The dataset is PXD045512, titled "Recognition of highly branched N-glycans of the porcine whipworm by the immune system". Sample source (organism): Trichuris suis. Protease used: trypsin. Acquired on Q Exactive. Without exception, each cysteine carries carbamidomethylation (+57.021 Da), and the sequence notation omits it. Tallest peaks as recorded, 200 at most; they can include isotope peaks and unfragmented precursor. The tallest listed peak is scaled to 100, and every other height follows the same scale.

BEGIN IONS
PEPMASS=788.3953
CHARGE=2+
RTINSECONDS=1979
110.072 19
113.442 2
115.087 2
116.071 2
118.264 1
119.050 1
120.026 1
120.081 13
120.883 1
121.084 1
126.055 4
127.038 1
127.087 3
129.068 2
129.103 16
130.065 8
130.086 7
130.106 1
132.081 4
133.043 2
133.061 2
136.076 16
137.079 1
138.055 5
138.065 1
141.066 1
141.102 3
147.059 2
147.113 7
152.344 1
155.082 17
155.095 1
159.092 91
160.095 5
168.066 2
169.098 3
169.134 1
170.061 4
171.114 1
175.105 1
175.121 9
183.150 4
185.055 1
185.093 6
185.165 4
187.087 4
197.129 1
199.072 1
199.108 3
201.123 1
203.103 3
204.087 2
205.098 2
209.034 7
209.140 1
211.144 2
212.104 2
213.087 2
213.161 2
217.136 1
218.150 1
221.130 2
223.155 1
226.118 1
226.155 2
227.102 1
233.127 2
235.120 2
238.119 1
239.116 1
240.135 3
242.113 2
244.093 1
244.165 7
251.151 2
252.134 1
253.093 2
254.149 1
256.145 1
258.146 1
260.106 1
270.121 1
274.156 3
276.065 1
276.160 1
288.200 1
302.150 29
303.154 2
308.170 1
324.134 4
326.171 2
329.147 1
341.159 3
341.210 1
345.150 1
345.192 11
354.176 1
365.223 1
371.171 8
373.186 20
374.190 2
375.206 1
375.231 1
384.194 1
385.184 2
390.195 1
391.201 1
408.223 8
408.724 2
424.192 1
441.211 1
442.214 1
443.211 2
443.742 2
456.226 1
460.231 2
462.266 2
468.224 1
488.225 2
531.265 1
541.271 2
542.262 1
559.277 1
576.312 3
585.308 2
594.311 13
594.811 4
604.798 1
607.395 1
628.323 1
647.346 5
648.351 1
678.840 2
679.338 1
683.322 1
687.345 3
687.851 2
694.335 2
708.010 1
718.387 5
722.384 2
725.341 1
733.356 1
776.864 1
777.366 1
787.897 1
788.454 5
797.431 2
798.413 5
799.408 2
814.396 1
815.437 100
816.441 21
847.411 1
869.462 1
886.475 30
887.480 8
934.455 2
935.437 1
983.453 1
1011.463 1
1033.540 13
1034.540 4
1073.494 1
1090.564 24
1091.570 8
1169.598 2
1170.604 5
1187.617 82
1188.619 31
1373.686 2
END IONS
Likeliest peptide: TTWPGFAPAANSSLR
Probability correct: 0.90
PTMs: none
Theoretical neutral mass: 1574.7841 Da
Mass error: -5.1 ppm
Cleavages seen: 13 of 14
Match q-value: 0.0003
Source protein: DUF7596 domain-containing protein (M513_02030, A0A085N294)
Residues: 90-104
Protein's organism: Trichuris suis
Observed mass: 1574.776 Da
Order not shown by the fragments: none
Peak assignments:
- 175.121: y(1)
- 288.200: y(2)
- 375.231: y(3)
- 462.266: y(4)
- 576.312: y(5)
- 647.346: y(6)
- 718.387: y(7)
- 815.437: y(8)
- 408.223: y(8)²⁺
- 886.475: y(9)
- 443.742: y(9)²⁺
- 1033.540: y(10)
- 1090.564: y(11)
- 1187.617: y(12)
- 594.311: y(12)²⁺
- 1373.686: y(13)
- 687.345: y(13)²⁺
- 203.103: b(2)
- 559.277: y(5)-NH3
- 797.431: y(8)-H2O
- 798.413: y(8)-NH3
- 1169.598: y(12)-H2O
- 1170.604: y(12)-NH3
- 585.308: y(12)-H2O²⁺
- 678.840: y(13)-NH3²⁺
- 185.093: b(2)-H2O
- 371.171: b(3)-H2O
- 468.224: b(4)-H2O
- 175.105: a(2)
- 127.087: internal-PG-CO
- 141.102: internal-AP-CO
- 155.082: internal-PG
- 169.098: internal-AP
- 201.123: internal-SL
- 205.098: internal-GF
- 240.135: internal-APA
- 302.150: internal-PGF
- 341.159: internal-WPG
- 354.176: internal-PAAN
- 373.186: internal-PGFA
- 385.184: internal-TWP
- 441.211: internal-PAANS
- 120.081: imm(F)
- 159.092: imm(W)
- 121.084: imm(F) M+1
- 160.095: imm(W) M+1
- 303.154: internal-PGF M+1
- 374.190: internal-PGFA M+1
- 408.724: y(8)²⁺ M+1
- 594.811: y(12)²⁺ M+1
- 648.351: y(6) M+1
- 679.338: y(13)-NH3²⁺ M+1
- 687.851: y(13)²⁺ M+1
- 816.441: y(8) M+1
- 887.480: y(9) M+1
- 1034.540: y(10) M+1
- 1091.570: y(11) M+1
- 1188.619: y(12) M+1